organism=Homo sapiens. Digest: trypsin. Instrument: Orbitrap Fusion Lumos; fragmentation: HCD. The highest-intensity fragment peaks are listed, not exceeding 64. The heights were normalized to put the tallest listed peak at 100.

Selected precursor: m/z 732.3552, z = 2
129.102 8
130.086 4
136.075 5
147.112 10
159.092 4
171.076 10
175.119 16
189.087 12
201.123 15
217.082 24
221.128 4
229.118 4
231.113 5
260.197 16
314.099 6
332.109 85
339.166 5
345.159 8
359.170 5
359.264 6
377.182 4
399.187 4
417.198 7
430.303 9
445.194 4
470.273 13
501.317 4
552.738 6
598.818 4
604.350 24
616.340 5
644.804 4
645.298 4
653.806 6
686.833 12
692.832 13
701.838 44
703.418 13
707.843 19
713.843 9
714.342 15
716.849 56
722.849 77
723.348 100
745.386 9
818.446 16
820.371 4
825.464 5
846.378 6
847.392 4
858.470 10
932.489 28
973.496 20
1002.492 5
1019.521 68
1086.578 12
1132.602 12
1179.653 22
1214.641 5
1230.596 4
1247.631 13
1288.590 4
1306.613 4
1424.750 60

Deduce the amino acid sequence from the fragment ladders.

The precursor has m/z 732.3552 and charge 2+, which gives a neutral mass of 1462.696 Da.

y ladder (C-terminus first), start = water + proton (19.018):
y1 147.112: +128.094 = K
y2 260.197: +113.085 = L/I
y3 359.264: +99.067 = V
y4 430.303: +71.039 = A
y? 604.350: +174.047 = a gap consistent with S + S
y? 703.418: +99.068 = V
y? 818.446: +115.028 = D
y? 932.489: +114.043 = N
y? 1019.521: +87.032 = S
y? 1132.602: +113.081 = L/I
y? 1247.631: +115.029 = D
Between the last y ion and the whole peptide (MH+): 216.07 = a gap (could be D + T, or E + S, in either order)

We read the b series from the N-terminus, starting from a proton (1.007):
b2 217.082: +216.075 = a gap (could be D + T, or E + S, in either order)
b3 332.109: +115.027 = D
b4 445.194: +113.085 = L/I

Sequence with mass gaps: {216.075}DLSNDV{174.047}AVLK. I and L are not distinguished.

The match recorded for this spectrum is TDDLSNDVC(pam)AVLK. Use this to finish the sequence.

- TD: calculated 216.075, observed 216.075
- C(pam): calculated 174.046, observed 174.047
The whole peptide comes to 1462.697 Da, against 1462.696 measured.

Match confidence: 0.90
Marked peaks: {"y1-18": 129.102, "y1-17": 130.086, "y1": 147.112, "a2": 189.087, "internal-LS": 201.123, "b2": 217.082, "internal-DL": 229.118, "y2": 260.197, "b3-18": 314.099, "b3": 332.109, "internal-VC(pam)A": 345.159, "y3": 359.264, "a4": 417.198, "y4": 430.303, "b4": 445.194, "y5": 604.350, "y6": 703.418, "precursor-18^2+": 723.348, "y7": 818.446, "y8": 932.489, "y9-17": 1002.492, "y9": 1019.521, "y10": 1132.602, "y11-17": 1230.596, "y11": 1247.631}